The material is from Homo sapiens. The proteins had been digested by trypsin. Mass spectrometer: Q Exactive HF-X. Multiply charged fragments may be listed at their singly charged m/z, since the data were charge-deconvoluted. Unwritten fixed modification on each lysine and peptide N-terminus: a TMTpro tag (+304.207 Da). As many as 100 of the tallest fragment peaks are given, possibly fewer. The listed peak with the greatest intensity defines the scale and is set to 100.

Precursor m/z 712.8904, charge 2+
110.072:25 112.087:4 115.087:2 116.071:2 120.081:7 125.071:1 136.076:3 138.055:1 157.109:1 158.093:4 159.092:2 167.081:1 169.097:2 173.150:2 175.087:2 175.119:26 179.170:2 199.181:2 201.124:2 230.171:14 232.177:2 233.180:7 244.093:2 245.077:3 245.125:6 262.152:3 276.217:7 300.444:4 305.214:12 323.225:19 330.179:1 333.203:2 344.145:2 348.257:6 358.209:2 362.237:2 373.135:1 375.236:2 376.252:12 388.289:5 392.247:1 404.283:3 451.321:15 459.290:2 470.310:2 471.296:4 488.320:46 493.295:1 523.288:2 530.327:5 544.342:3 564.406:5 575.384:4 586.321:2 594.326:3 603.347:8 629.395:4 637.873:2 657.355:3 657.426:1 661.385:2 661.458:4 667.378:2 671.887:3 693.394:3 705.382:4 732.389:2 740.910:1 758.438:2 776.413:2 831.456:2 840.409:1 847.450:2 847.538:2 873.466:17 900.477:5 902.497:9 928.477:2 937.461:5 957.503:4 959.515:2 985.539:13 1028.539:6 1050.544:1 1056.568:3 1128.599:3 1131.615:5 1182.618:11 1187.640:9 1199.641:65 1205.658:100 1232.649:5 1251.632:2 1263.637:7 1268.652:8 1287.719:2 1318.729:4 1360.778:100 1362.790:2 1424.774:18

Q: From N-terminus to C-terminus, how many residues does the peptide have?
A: Number of residues: 10.

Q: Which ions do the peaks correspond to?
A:
- y(1), 175.119
- y(2), 262.152
- y(3), 375.236
- y(4), 488.320
- y(5), 603.347
- y(6), 732.389
- y(7), 831.456
- y(8), 902.497
- b(1), 376.252
- b(2), 523.288
- b(3), 594.326
- b(4), 693.394
- b(6), 937.461
- b(7), 1050.544
- y(1)-H2O, 157.109
- y(1)-NH3, 158.093
- y(2)-NH3, 245.125
- y(3)-NH3, 358.209
- y(4)-H2O, 470.310
- y(4)-NH3, 471.296
- y(5)-NH3, 586.321
- y(9)-CH4SO, 985.539
- b(2)-CH4SO, 459.290
- b(3)-CH4SO, 530.327
- b(4)-CH4SO, 629.395
- b(5)-CH4SO, 758.438
- b(6)-CH4SO, 873.466
- b(9)-H2O, 1232.649
- a(1), 348.257
- p, 1424.774
- internal-VED, 344.145
- imm R-NH3, 112.087
- tag ion, 305.214

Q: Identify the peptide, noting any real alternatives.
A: AM(+15.99)AVEDIISR
Assignment confidence: firm